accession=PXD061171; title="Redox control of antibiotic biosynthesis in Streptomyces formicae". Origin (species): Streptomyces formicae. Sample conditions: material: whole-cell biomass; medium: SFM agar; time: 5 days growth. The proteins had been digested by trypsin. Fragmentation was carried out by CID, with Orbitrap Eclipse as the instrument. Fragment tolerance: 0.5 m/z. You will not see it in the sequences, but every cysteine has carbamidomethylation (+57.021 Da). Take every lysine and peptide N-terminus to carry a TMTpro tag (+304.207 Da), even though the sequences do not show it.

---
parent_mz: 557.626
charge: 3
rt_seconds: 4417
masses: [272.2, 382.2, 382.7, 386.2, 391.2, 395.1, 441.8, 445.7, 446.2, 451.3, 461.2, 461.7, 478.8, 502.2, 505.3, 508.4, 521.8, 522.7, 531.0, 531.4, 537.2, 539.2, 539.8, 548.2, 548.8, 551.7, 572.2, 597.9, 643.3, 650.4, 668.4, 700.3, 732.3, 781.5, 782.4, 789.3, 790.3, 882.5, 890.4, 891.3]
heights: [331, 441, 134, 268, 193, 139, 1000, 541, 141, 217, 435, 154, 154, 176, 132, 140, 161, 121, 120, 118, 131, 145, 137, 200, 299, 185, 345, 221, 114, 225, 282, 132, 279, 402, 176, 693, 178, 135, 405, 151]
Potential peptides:
#1 YVTITGCWNPR | confident
Modified residues: only the fixed ones
Theoretical neutral mass: 1669.8571 Da
Share of listed intensity explained: 66%
Protein match: Geranyl diphosphate 2-C-methyltransferase (KY5_0685, A0A291Q2F3)
Location: 202-212
Identified fragments:
272.2 y2
386.2 y3
572.2 y4
732.3 y5
789.3 y6
395.1 y6^2
890.4 y7
445.7 y7^2
502.2 y8^2
668.4 b3
781.5 b4
882.5 b5
441.8 b5^2
643.3 b8^2
700.3 b9^2
650.4 b3-H2O
461.2 b6-H2O^2
551.7 parent-H2O^3
782.4 b4+i
790.3 y6+i
891.3 y7+i